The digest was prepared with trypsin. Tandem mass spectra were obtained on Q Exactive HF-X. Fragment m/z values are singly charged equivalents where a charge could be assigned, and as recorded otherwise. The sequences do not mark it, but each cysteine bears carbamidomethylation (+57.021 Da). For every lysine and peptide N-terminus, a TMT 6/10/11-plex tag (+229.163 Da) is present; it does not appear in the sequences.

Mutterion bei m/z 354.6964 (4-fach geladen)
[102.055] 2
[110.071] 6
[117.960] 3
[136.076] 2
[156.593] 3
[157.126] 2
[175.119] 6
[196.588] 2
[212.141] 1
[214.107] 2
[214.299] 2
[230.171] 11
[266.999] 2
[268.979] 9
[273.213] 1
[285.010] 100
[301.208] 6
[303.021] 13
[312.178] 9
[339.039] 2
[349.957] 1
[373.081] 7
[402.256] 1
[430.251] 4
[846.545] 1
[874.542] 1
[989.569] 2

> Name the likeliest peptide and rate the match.
AESKDDHR
Chance of being right: 0.99

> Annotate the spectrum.
175.119: y1 | 312.178: y2 | 156.593: y2²⁺ | 214.107: y3²⁺ | 301.208: b1 | 430.251: b2 | 874.542: b4 | 989.569: b5 | 273.213: a1 | 402.256: a2 | 846.545: a4 | 102.055: immonium E | 110.071: immonium H | 230.171: intact tag

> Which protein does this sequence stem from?
Trafficking protein particle complex subunit 2 (TRAPPC2, P0DI81), residues 28 to 35.